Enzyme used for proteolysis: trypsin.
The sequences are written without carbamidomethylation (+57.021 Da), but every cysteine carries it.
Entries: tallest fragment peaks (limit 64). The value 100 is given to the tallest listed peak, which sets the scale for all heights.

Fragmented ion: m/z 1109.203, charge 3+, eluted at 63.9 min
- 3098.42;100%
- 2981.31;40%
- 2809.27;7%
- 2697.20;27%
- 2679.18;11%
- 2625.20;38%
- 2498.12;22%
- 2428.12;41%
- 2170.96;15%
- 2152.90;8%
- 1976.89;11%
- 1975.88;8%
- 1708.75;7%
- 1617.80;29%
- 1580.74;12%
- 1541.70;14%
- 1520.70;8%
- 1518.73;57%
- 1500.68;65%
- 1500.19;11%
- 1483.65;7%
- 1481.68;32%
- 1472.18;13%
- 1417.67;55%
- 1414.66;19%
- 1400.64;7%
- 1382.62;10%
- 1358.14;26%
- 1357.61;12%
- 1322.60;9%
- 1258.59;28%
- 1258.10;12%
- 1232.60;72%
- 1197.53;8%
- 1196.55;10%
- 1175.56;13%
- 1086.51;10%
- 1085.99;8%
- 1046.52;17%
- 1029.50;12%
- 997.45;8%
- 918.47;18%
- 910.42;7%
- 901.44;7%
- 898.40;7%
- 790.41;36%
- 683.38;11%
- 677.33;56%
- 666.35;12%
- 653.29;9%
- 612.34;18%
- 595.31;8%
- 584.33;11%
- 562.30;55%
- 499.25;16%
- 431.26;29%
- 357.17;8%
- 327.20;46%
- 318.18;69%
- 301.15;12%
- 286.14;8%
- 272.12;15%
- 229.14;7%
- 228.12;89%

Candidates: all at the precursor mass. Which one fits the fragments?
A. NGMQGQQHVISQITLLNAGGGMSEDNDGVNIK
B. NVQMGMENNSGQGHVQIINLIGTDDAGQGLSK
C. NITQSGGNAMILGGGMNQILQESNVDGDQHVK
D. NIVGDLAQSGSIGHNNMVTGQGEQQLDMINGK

Answer: D
b and y ions matched to peaks: 0 for A, 0 for B, 1 for C and 24 for D.

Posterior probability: 0.99
Fragment matches: {"int VGD": 272.12, "int GDL": 286.14, "y3-NH3": 301.15, "y3": 318.18, "b3": 327.20, "int QLD": 357.17, "y4": 431.26, "b5": 499.25, "y5": 562.30, "b6-NH3": 595.31, "b6": 612.34, "b7-NH3": 666.35, "y6": 677.33, "b7": 683.38, "y7": 790.41, "y8-NH3": 901.44, "y8": 918.47, "y9-NH3": 1029.50, "y9": 1046.52, "y20++": 1085.99, "y10": 1175.56, "y11": 1232.60, "y24++": 1258.10, "y26++": 1357.61, "y13-NH3": 1400.64, "y13": 1417.67, "y29++": 1500.19, "y14": 1518.73, "y15": 1617.80, "y18": 1976.89, "y20": 2170.96, "y23": 2428.12, "y24-NH3": 2498.12, "y25-H2O": 2625.20, "y26-NH3": 2697.20, "y30": 3098.42}